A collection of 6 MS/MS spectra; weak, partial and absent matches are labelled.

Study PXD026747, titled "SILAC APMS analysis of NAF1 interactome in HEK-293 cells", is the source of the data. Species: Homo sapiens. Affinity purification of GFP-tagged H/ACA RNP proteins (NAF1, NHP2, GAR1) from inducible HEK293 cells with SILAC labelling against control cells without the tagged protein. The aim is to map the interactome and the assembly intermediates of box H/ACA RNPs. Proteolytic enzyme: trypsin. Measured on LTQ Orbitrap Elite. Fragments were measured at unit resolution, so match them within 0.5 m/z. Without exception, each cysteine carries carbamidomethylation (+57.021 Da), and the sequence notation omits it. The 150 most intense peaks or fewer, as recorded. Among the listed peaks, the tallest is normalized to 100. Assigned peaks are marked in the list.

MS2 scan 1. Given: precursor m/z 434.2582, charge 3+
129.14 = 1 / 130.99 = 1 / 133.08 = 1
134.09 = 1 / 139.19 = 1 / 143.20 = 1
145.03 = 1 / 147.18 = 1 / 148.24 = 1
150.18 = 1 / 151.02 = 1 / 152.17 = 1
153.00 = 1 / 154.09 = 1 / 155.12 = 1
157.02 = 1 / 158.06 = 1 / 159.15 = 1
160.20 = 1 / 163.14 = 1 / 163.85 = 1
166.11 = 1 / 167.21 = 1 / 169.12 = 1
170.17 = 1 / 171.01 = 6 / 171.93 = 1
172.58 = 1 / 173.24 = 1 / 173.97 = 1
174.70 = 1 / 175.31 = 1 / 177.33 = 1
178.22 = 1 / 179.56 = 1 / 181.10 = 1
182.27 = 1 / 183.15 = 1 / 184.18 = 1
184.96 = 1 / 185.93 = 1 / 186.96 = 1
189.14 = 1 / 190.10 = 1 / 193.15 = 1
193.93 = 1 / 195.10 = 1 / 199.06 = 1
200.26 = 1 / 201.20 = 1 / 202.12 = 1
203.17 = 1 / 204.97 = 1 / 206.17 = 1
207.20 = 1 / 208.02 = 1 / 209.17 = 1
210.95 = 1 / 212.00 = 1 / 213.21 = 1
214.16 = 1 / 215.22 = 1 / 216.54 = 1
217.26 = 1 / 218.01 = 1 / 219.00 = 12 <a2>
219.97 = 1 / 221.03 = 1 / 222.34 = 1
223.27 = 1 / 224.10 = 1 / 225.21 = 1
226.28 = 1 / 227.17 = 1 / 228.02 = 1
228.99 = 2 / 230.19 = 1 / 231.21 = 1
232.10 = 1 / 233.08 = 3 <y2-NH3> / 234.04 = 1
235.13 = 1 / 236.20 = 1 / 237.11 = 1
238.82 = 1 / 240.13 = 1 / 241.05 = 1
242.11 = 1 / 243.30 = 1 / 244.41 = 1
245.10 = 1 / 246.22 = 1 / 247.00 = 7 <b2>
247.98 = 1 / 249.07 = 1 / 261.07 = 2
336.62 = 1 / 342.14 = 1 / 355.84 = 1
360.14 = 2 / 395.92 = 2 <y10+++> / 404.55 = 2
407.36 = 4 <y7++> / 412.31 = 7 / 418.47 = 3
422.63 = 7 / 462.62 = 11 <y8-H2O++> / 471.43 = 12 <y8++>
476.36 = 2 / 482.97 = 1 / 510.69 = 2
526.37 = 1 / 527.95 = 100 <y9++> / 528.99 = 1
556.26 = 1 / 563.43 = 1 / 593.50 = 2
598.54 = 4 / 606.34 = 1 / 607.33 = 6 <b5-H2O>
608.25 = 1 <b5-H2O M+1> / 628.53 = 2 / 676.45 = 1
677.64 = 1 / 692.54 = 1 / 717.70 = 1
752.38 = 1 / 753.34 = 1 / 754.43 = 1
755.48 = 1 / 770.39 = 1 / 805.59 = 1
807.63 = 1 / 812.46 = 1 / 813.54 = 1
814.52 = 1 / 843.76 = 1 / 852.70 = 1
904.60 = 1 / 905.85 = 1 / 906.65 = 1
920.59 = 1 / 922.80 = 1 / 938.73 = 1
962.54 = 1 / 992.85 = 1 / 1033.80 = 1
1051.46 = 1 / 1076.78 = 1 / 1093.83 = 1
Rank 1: DMLQHISLLVK(+4)
Confidence: confident, 99%
Calculated monoisotopic mass: 1299.7523 Da; Bonds covered: 4 of 10; Protein: Carboxyl-terminal PDZ ligand of neuronal nitric oxide synthase protein (NOS1AP, O75052); Protein positions: 344-354; Taxon: Homo sapiens; Measured neutral mass: 1299.753 Da

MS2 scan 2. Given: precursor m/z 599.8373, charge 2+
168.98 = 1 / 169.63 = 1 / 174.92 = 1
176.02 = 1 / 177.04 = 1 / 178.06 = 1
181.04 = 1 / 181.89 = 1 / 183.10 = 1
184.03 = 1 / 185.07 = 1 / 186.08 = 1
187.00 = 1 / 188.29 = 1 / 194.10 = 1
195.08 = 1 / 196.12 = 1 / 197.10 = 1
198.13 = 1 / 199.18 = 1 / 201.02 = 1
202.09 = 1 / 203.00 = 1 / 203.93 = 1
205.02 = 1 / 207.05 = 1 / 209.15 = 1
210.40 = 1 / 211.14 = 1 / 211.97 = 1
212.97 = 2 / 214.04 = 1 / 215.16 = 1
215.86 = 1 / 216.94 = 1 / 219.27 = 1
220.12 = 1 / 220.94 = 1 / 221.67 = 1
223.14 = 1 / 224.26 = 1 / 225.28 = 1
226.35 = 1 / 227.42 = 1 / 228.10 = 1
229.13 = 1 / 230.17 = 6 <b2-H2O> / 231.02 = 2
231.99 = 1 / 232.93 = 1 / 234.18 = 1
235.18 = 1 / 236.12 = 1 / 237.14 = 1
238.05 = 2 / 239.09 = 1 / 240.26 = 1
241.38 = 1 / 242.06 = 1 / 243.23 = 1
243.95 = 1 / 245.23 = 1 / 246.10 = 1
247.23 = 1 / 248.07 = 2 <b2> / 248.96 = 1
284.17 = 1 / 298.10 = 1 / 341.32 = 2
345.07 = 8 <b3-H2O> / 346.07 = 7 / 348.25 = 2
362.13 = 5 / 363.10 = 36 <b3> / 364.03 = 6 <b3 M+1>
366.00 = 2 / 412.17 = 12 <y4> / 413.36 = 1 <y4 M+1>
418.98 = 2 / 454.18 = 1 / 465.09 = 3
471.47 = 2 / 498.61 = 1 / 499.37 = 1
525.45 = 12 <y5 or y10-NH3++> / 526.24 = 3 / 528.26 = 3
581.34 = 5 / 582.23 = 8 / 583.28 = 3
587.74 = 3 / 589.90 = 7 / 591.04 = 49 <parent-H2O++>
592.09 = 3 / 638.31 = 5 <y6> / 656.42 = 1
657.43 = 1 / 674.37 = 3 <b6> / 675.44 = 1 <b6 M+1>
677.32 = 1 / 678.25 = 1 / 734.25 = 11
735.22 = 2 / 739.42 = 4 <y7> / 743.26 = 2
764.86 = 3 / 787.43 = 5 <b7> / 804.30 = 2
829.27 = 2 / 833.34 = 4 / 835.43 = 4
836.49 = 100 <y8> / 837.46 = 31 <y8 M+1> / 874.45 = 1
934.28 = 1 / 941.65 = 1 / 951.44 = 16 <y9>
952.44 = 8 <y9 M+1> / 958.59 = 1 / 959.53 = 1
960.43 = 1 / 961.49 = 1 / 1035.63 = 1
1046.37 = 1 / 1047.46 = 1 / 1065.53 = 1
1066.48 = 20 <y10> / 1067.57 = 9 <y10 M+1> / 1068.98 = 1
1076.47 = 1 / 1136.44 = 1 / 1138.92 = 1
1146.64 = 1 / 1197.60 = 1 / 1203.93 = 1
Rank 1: K(+4)DDPTLLSSGR(+6)
Confidence: confident, 99%
Calculated monoisotopic mass: 1197.6599 Da; Bonds covered: 7 of 10; Protein: Protein-L-isoaspartate(D-aspartate) O-methyltransferase (PCMT1, P22061); Protein positions: 125-135; Taxon: Homo sapiens; Measured neutral mass: 1197.660 Da

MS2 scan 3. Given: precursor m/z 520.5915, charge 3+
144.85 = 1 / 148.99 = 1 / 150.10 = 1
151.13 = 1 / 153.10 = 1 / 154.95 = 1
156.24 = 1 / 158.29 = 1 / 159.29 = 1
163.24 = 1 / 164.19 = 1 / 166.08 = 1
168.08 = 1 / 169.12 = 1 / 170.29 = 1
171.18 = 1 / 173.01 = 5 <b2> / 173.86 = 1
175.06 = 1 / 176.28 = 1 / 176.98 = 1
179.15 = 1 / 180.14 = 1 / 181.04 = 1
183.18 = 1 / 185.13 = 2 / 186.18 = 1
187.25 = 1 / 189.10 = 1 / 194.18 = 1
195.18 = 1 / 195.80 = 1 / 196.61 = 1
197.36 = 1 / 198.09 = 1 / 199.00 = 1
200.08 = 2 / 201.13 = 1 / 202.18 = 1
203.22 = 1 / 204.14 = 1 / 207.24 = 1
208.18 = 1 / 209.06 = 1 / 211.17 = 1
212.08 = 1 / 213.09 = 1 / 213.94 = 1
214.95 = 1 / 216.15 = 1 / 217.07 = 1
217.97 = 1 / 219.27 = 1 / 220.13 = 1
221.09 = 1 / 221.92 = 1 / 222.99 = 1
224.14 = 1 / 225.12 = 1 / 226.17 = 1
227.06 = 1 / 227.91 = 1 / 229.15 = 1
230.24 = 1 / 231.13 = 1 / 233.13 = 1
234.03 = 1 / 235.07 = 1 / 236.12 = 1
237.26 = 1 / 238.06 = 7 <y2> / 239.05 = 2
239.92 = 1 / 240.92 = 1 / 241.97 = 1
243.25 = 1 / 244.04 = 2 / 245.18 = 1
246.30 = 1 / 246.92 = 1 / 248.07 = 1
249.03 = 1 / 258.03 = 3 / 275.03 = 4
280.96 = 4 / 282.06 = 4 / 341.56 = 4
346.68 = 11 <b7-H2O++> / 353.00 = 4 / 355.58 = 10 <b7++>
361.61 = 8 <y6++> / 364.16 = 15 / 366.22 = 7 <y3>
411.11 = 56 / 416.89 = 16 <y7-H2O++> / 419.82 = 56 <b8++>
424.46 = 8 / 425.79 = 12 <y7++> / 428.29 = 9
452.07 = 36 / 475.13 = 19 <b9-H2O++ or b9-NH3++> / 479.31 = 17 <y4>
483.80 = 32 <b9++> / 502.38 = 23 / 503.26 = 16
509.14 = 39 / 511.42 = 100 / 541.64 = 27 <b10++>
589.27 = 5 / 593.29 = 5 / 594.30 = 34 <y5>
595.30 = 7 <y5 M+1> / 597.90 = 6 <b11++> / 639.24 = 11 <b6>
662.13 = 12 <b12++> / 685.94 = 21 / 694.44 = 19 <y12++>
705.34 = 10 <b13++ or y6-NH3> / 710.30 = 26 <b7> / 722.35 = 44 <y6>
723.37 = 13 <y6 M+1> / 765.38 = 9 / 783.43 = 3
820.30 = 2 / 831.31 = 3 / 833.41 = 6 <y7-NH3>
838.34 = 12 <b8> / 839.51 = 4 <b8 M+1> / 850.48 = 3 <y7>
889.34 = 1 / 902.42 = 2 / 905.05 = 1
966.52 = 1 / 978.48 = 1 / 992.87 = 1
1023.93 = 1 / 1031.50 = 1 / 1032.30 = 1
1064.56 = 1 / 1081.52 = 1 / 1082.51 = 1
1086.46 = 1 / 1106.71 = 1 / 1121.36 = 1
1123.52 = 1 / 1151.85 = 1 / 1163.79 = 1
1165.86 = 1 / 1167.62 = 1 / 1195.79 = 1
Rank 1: TAEHEAAQQDLQSK(+4)
Confidence: confident, 99%
Calculated monoisotopic mass: 1558.7525 Da; Bonds covered: 8 of 13; Protein: Kinectin (KTN1, Q86UP2); Protein positions: 508-521; Taxon: Homo sapiens; Measured neutral mass: 1558.753 Da

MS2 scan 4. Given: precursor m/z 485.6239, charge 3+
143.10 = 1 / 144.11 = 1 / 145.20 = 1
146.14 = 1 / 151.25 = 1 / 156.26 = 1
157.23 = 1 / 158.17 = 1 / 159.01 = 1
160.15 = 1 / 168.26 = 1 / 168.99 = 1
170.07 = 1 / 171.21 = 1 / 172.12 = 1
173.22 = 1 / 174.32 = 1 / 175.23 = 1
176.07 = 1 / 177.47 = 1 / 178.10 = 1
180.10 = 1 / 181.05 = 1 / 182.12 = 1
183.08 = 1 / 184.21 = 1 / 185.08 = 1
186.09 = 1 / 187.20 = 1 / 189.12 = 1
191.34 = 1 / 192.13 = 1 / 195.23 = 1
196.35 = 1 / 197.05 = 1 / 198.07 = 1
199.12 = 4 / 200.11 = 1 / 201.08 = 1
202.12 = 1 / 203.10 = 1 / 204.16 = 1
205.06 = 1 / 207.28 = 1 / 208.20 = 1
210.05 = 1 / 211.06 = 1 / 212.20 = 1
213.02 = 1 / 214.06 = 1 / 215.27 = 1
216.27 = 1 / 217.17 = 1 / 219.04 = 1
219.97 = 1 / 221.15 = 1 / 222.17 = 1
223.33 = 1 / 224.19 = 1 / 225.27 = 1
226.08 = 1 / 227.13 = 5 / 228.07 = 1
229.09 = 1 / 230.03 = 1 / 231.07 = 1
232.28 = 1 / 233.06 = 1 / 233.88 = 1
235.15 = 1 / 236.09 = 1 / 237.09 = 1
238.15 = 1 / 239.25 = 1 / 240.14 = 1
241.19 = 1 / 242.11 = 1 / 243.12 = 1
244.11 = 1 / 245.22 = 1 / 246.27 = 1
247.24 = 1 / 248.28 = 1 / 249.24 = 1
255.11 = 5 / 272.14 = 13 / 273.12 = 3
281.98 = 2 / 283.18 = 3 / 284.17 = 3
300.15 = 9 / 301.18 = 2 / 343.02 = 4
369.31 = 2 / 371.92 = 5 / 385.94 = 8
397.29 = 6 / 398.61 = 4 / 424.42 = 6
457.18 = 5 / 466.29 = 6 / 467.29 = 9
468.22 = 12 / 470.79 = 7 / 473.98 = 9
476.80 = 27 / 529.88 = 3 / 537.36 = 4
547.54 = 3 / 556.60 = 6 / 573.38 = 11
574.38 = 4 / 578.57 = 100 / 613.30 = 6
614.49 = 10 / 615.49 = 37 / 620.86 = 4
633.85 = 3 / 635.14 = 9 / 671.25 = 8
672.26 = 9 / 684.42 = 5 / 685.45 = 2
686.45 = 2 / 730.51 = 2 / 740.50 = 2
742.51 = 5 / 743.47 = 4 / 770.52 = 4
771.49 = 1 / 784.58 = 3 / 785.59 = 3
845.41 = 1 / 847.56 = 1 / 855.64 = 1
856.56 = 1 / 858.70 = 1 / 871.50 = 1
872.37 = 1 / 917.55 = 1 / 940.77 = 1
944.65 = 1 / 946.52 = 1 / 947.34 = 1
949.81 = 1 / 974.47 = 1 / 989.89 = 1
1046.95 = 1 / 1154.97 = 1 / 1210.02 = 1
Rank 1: no confident match
Measured neutral mass: 1453.850 Da

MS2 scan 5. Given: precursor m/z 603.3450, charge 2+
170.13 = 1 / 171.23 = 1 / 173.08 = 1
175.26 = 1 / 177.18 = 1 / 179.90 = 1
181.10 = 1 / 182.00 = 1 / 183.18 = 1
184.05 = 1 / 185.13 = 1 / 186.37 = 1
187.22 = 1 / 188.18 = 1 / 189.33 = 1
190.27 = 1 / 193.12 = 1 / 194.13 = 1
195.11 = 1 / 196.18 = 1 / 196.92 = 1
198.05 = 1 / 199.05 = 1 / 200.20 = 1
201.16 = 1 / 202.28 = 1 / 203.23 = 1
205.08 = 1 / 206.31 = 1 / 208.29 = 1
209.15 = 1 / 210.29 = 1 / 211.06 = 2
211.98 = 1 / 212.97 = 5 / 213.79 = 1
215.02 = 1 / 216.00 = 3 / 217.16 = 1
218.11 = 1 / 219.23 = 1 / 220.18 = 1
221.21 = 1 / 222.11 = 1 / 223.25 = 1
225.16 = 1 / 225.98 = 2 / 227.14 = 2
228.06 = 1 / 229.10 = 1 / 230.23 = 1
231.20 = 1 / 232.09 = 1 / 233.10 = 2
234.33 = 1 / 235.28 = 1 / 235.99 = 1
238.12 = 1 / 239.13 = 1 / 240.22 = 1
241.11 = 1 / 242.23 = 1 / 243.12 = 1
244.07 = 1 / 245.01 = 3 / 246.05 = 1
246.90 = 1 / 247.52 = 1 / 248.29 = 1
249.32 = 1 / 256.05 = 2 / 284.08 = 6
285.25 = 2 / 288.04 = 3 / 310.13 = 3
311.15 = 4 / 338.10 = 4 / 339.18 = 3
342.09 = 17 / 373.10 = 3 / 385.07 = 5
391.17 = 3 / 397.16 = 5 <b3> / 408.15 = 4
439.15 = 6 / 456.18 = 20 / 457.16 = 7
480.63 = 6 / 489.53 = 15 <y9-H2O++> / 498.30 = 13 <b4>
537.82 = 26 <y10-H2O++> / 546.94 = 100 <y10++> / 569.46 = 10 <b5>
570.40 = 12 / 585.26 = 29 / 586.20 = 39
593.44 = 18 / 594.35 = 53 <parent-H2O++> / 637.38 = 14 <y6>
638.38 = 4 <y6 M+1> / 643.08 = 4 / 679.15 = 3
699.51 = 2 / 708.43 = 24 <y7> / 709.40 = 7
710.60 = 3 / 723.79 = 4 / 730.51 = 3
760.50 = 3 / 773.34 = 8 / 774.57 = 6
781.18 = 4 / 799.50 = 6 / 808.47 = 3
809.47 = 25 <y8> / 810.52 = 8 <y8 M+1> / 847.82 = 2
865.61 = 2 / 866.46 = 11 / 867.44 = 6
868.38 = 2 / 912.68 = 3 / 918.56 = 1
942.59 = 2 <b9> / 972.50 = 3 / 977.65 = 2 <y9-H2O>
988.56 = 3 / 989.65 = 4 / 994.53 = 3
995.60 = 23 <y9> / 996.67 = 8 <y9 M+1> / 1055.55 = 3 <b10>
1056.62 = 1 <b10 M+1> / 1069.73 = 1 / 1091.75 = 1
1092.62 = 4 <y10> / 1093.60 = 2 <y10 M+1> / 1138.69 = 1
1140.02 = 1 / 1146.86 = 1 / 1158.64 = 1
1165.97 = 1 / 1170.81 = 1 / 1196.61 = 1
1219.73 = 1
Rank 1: IPWTAASSQLK(+4)
Confidence: confident, 99%
Calculated monoisotopic mass: 1204.6754 Da; Bonds covered: 7 of 10; Protein: SRA stem-loop-interacting RNA-binding protein, mitochondrial (SLIRP, Q9GZT3); Protein positions: 26-36; Taxon: Homo sapiens; Measured neutral mass: 1204.675 Da

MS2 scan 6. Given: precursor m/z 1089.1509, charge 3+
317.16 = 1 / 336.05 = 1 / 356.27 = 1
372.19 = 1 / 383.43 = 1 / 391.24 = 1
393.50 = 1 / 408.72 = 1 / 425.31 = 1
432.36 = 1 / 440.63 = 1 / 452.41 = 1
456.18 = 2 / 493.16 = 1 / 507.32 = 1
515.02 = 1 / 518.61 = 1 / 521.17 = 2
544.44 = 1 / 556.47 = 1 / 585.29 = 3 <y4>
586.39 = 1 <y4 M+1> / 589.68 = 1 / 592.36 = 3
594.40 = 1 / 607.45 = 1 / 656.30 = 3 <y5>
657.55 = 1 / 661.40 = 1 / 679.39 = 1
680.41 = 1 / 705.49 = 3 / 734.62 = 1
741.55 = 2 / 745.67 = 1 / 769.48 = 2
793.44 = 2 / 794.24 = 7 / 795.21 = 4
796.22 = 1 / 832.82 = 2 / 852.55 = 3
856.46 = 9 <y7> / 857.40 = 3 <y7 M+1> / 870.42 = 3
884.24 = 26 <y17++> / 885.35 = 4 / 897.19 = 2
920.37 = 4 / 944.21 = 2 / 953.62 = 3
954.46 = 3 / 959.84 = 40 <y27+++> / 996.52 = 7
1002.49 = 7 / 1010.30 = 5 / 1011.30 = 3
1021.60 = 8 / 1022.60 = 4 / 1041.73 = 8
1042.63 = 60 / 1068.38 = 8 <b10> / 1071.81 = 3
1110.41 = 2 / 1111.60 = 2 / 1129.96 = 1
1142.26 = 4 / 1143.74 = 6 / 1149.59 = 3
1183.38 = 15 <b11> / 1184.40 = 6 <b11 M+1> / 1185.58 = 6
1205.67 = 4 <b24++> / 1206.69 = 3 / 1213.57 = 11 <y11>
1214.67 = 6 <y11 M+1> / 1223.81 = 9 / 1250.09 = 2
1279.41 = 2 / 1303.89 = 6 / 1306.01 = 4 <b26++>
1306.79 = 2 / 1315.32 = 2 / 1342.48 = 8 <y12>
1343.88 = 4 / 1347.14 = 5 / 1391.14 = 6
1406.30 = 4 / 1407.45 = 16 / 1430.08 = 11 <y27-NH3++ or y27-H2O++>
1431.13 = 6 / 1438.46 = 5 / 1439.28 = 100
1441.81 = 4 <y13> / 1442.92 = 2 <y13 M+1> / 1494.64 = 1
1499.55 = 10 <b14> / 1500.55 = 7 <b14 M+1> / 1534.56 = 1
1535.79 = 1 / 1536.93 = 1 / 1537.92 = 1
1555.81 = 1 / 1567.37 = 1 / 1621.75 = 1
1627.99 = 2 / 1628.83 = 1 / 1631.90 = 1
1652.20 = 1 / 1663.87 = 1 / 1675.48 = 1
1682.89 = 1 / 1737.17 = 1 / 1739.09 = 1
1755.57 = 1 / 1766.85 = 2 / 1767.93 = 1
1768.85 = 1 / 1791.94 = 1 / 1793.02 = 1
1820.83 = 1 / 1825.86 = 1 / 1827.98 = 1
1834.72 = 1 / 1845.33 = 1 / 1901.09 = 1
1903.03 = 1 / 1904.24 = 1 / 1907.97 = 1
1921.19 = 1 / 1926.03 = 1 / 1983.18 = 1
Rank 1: SSSQPSSCCSDPSK(+4)PGGNVEGATQSLAEQM(ox)R(+6)
Confidence: probable, 90%
Calculated monoisotopic mass: 3264.4327 Da; Bonds covered: 10 of 30; Protein: Sequestosome-1 (SQSTM1, Q13501); Protein positions: 282-312; Taxon: Homo sapiens; Measured neutral mass: 3264.431 Da